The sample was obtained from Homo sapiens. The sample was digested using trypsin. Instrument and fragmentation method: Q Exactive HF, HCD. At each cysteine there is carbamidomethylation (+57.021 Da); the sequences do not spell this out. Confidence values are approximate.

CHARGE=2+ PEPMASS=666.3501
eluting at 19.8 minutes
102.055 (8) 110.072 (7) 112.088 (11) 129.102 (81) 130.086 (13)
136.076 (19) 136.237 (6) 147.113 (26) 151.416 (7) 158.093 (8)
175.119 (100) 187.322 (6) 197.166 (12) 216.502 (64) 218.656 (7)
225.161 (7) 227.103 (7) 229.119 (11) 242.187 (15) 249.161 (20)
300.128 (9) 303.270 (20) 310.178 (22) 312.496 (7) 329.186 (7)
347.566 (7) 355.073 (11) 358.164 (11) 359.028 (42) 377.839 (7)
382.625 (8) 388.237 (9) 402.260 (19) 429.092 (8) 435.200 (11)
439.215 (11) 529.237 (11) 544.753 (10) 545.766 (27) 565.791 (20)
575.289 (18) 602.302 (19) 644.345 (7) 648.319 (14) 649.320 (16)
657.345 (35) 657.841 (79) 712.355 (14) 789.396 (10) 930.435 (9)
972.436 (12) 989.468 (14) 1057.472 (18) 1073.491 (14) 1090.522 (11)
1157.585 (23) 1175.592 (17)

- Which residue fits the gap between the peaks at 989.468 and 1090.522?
  A residue mass of 101.048, that of threonine (T), matches the observed gap of 101.054.

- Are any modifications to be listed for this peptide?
  None.

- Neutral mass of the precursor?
  By the relation M = (m/z − 1.00728) × 2, M is 1330.686 Da.

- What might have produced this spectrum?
  KLTAEEEEARR
Est. probability: 0.99

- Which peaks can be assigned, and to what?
  102.055 imm. E | 112.088 imm. R-17 | 158.093 y(1)-17 | 175.119 y(1) | 225.161 b(2)-17 | 242.187 b(2) | 402.260 y(3) | 545.766 y(9)^2+ | 602.302 y(10)^2+ | 657.345 p-18^2+ | 657.841 p-17^2+ | 789.396 y(6) | 930.435 b(8) | 972.436 y(8)-17 | 989.468 y(8) | 1073.491 y(9)-17 | 1090.522 y(9) | 1157.585 b(10)

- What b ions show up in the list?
  b2, b8 and b10.